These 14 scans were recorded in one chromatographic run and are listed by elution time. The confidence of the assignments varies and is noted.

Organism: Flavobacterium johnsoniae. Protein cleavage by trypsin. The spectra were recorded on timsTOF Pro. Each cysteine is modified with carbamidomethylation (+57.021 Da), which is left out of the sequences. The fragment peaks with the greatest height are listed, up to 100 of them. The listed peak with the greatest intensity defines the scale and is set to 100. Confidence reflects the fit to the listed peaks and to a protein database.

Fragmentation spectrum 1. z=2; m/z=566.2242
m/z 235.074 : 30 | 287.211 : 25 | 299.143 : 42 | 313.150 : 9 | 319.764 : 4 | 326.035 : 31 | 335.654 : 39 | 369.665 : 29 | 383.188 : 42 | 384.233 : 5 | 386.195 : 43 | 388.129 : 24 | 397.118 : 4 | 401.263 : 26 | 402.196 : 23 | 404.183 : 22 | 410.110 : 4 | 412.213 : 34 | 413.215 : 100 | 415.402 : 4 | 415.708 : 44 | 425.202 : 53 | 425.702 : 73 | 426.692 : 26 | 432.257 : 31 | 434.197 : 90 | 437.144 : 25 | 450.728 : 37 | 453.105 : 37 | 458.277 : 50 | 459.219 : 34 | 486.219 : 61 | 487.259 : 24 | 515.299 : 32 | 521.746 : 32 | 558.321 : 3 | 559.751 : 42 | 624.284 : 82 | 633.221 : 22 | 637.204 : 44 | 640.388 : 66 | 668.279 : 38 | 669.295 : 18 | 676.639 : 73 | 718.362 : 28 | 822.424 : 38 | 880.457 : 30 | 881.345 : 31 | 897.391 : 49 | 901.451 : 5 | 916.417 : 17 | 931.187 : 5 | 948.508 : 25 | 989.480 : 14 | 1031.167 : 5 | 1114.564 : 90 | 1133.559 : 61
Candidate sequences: unassigned

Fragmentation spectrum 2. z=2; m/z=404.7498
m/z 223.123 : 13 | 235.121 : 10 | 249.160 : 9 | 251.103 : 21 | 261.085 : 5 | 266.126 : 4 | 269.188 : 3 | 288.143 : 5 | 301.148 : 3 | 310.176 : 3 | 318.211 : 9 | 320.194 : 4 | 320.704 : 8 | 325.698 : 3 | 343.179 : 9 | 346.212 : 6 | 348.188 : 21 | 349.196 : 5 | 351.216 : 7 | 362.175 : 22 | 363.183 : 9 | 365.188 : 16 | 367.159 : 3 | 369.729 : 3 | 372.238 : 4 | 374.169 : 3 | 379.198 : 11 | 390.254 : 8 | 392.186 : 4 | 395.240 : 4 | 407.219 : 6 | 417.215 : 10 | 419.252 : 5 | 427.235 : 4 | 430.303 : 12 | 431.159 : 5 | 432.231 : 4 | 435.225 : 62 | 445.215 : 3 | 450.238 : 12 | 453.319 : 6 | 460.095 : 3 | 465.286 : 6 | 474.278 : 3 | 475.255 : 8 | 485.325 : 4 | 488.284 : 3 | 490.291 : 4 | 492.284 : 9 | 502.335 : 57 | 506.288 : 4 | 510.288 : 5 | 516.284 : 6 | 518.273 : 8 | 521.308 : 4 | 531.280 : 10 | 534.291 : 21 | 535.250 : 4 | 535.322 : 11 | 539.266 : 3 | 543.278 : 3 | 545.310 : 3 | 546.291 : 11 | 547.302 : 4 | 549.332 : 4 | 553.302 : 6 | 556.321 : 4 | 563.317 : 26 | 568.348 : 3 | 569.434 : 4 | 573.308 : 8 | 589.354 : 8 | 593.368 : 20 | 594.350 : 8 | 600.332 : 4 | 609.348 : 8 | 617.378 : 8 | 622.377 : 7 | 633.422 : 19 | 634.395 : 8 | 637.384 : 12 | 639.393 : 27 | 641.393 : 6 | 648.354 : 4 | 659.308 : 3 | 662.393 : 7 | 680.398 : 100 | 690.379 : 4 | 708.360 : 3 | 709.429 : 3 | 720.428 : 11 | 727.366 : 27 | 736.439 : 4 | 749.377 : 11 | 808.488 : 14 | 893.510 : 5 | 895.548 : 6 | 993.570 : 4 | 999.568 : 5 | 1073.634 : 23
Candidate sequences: {"KSYLAVK": 0.90}
Annotated peaks: 430.303 (y4+) | 593.368 (y5+ +Y) | 680.398 (y6+ +S) | 379.198 (b3+ +KSY) | 492.284 (b4+ +L) | 563.317 (b5+ +A) | 662.393 (b6+ +V) | 362.175 (b3-NH3+) | 474.278 (b4-H2O+) | 475.255 (b4-NH3+) | 545.310 (b5-H2O+) | 546.291 (b5-NH3+) | 535.322 (a5+) | 634.395 (a6+) | 435.225 (int. SYLA)

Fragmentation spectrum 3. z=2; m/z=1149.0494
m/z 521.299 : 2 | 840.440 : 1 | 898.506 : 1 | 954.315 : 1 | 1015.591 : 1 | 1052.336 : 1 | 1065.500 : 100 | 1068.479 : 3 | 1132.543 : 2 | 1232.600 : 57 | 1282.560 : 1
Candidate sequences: unknown

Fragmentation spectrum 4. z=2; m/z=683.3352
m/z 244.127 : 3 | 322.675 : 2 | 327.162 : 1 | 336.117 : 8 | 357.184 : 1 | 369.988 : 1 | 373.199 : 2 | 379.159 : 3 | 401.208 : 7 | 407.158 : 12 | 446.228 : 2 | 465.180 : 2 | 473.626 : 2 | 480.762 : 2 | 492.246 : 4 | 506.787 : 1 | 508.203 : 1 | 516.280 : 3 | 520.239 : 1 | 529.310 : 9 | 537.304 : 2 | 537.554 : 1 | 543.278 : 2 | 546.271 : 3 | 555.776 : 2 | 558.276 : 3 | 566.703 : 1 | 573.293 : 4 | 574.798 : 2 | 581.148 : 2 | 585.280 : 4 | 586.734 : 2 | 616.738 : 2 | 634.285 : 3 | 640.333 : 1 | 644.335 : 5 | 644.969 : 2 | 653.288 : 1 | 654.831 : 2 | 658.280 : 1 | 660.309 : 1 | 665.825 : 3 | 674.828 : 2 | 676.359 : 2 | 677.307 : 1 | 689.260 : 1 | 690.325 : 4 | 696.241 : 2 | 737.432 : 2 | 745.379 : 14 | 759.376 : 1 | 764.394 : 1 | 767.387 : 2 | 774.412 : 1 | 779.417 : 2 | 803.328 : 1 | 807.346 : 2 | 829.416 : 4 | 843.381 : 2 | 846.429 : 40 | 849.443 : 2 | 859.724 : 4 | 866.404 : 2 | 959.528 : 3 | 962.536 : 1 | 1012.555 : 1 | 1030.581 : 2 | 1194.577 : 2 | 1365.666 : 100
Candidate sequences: no peptide assigned

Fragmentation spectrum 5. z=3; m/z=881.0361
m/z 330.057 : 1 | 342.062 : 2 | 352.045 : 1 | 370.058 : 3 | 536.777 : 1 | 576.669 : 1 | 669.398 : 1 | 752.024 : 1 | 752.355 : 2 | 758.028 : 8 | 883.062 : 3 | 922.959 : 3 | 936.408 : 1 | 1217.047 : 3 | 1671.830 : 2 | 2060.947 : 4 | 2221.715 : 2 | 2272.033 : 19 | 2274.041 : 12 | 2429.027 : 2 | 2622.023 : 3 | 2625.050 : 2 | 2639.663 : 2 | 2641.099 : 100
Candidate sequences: no reliable match

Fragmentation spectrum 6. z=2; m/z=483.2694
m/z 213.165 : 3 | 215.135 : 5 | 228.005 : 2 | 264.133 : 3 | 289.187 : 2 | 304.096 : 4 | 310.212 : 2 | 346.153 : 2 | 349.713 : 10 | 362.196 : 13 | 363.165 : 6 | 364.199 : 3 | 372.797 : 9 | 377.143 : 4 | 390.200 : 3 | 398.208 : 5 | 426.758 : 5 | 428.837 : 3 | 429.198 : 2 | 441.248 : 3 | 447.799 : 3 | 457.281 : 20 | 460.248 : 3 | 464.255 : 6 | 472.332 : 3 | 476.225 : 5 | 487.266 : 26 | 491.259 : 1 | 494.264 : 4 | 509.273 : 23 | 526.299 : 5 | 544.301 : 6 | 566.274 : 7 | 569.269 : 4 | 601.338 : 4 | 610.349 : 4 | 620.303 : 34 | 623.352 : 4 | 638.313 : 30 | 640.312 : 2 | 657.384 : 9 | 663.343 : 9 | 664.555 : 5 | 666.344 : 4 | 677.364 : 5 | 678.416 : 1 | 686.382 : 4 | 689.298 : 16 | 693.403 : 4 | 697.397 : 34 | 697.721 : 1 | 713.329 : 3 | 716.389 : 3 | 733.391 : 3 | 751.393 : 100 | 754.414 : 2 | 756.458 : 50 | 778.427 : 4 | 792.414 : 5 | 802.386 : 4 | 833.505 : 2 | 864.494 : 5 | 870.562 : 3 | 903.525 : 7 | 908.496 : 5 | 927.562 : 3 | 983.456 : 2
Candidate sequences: {"TLIEFSQK": 0.85}
Annotated peaks: 509.273 (y4+) | 638.313 (y5+ +E) | 751.393 (y6+ +I) | 864.494 (y7+ +L) | 215.135 (b2+ +TL) | 491.259 (y4-H2O+) | 620.303 (y5-H2O+) | 733.391 (y6-H2O+) | 310.212 (b3-H2O+) | 802.386 (b7-NH3+) | 363.165 (int. FSQ) | 390.200 (int. IEF)

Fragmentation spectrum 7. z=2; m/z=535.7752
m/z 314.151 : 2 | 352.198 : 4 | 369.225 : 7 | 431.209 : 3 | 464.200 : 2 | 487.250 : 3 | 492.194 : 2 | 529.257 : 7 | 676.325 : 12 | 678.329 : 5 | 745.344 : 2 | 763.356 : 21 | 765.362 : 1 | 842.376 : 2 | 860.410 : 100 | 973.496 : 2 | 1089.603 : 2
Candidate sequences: no peptide assigned

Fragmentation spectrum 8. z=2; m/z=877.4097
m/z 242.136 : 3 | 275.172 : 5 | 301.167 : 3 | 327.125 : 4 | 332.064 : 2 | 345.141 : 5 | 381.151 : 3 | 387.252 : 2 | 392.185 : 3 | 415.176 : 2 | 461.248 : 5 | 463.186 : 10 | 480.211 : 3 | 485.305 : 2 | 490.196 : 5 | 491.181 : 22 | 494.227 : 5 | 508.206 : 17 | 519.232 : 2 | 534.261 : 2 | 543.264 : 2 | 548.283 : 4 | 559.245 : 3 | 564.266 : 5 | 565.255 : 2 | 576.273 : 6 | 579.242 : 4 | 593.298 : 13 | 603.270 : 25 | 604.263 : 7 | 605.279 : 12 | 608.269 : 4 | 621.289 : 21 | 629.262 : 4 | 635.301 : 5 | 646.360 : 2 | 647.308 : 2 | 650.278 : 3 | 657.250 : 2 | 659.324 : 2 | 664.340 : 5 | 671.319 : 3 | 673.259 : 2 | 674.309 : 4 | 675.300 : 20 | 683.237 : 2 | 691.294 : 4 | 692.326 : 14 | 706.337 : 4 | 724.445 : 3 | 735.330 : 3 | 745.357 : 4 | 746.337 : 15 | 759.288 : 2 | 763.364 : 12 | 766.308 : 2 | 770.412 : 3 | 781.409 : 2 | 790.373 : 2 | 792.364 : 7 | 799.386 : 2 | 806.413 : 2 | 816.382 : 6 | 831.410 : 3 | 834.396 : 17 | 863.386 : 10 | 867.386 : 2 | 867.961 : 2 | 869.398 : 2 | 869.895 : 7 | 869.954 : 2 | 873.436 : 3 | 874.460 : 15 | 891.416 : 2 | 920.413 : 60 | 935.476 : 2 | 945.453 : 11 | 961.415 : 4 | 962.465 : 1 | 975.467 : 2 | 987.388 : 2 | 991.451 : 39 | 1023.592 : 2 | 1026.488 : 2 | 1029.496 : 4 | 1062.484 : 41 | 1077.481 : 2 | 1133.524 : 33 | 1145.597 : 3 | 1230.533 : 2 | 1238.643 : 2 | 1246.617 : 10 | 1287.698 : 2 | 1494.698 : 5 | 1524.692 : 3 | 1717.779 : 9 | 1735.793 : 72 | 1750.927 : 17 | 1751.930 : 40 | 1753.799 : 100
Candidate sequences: not identified

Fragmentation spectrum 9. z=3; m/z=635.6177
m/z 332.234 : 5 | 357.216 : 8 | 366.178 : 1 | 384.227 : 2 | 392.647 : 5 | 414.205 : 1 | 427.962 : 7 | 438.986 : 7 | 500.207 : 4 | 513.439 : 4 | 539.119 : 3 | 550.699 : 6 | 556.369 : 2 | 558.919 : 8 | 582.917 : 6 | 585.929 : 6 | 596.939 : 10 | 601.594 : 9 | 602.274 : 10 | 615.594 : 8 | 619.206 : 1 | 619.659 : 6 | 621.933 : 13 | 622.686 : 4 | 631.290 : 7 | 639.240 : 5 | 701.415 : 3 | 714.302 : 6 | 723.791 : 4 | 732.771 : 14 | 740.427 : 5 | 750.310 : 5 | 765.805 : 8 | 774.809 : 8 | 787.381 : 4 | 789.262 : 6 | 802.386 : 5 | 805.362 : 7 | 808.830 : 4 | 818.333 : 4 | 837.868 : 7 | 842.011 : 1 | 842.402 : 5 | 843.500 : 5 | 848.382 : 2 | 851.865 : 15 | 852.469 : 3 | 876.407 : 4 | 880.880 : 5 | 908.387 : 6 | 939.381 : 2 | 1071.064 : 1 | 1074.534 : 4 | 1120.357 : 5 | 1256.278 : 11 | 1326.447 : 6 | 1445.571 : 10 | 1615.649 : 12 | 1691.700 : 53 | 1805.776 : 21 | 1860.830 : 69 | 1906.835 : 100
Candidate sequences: unknown

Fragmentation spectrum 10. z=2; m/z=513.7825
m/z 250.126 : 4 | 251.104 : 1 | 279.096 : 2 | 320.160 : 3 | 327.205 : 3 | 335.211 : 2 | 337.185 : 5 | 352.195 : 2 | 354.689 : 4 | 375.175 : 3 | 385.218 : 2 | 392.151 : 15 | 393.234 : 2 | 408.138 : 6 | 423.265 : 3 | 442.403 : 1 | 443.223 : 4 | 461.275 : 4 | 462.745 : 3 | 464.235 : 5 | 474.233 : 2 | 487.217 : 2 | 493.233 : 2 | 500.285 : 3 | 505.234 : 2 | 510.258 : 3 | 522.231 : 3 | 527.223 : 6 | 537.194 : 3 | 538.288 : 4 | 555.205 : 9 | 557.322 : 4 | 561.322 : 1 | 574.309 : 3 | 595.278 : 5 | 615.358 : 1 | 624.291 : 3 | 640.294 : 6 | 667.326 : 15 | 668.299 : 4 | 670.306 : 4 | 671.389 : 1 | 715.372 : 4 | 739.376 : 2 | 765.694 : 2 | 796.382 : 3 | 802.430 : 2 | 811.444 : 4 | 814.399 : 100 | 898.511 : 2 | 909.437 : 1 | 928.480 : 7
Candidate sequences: {"VIFEDYLK": 0.70}
Annotated peaks: 423.265 (y3+ +YLK) | 538.288 (y4+ +D) | 667.326 (y5+ +E) | 814.399 (y6+ +F) | 796.382 (y6-H2O+) | 251.104 (int. DY-CO) | 279.096 (int. DY) | 408.138 (int. EDY) | 555.205 (int. FEDY)

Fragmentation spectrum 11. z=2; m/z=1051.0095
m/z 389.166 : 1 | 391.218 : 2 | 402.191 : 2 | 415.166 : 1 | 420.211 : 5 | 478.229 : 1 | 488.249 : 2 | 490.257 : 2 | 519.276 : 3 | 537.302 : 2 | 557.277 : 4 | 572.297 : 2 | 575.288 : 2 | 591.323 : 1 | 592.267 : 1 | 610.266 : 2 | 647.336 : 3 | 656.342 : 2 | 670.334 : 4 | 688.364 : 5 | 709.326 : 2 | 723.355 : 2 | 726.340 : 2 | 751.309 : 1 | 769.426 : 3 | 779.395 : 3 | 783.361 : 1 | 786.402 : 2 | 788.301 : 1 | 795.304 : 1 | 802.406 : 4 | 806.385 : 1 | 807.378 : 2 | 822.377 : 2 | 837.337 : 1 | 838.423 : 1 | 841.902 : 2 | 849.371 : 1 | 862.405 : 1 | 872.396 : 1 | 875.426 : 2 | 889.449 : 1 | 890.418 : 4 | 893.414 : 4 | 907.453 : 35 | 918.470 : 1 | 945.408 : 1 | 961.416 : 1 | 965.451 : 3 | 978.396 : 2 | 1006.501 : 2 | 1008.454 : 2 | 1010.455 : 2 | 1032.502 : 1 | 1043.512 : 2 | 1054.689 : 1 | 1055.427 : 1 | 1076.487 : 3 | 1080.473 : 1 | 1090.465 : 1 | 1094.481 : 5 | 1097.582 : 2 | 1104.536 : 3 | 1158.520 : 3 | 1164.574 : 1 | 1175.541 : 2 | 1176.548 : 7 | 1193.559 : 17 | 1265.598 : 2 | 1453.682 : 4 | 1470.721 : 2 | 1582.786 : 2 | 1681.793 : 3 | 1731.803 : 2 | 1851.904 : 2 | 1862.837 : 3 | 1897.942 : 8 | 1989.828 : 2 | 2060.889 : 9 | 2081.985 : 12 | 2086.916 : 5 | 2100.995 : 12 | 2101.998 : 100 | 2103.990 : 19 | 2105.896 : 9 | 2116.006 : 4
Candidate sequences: no confident match

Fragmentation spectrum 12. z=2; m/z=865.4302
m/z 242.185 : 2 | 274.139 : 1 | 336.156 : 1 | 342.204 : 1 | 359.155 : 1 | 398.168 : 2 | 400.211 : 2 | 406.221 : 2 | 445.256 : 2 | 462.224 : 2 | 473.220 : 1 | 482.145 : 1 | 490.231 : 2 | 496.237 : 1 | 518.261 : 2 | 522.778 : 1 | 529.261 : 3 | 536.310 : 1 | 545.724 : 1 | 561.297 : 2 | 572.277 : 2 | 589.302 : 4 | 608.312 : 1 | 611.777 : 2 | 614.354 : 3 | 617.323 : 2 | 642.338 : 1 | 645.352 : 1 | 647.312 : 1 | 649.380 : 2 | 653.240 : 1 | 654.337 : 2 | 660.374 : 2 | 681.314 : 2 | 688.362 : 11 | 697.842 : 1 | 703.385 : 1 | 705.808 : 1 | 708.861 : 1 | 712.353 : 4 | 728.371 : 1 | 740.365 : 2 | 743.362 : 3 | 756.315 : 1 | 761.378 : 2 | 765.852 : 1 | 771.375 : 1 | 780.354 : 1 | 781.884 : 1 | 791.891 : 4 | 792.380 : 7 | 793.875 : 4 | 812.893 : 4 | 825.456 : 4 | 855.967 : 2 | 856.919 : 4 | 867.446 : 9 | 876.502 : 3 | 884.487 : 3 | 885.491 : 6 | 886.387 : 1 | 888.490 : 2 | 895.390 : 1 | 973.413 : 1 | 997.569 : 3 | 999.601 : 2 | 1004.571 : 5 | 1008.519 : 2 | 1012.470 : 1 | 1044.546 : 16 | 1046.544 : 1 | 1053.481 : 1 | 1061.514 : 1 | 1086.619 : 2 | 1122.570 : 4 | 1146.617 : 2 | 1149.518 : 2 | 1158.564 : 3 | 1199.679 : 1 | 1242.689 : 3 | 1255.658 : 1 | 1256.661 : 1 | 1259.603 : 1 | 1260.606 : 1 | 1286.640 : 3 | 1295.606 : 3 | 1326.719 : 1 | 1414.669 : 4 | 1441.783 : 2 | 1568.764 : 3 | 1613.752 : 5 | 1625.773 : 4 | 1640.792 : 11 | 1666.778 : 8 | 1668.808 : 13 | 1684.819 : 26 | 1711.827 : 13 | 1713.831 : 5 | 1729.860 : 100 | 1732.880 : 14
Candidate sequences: unassigned

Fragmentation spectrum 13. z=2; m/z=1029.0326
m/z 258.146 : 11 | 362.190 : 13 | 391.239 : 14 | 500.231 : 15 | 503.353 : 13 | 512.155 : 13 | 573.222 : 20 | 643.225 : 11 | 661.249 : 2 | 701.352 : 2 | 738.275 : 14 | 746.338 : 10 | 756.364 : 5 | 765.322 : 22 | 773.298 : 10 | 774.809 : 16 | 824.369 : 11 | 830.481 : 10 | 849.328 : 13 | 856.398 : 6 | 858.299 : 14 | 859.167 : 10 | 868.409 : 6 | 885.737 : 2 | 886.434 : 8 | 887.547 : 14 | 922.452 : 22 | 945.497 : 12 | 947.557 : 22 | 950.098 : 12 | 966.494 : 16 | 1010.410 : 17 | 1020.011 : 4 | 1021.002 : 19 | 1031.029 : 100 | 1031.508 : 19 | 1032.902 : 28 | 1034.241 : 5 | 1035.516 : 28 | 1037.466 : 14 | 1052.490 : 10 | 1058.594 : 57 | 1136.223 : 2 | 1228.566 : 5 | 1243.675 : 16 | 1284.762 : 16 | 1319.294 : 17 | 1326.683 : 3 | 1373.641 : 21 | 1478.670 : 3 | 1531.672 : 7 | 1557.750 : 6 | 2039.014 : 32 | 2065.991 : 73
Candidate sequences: {"IDNDDSILILNSDQIIQK": 0.60}
Annotated peaks: 945.497 (y8+) | 1058.594 (y9+ +L) | 1284.762 (y11+ +LI) | 573.222 (b5+) | 258.146 (y2-NH3+) | 643.225 (b6-NH3+) | 868.409 (b8-H2O+)

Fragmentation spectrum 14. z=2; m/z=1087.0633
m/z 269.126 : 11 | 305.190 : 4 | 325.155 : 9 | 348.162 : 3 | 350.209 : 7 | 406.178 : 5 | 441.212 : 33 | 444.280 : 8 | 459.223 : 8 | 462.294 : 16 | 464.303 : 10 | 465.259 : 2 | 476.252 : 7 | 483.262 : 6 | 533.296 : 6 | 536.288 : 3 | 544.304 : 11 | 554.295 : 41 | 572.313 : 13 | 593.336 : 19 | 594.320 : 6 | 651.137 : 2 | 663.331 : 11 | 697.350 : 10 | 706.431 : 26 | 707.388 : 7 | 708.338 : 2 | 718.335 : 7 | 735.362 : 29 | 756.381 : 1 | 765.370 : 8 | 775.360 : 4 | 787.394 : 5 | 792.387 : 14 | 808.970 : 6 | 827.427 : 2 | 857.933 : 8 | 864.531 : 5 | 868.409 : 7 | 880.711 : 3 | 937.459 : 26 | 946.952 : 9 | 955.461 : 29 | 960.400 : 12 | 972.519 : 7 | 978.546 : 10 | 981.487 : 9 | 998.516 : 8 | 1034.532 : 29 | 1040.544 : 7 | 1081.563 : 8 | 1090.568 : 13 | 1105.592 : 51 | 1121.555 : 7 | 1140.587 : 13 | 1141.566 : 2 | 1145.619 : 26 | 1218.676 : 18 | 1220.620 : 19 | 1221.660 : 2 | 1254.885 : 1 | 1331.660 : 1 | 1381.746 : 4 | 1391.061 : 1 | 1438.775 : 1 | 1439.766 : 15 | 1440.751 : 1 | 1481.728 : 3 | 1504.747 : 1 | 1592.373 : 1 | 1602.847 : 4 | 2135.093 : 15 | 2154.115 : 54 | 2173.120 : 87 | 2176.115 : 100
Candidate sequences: unknown
Some peaks fit a peptide that may have been co-isolated: GATASALYGYLAGNGVLMITTK [z=2] - 459.223 (b6+) | 462.294 (y4+) | 593.336 (y5+) | 735.362 (b8+) | 792.387 (b9+)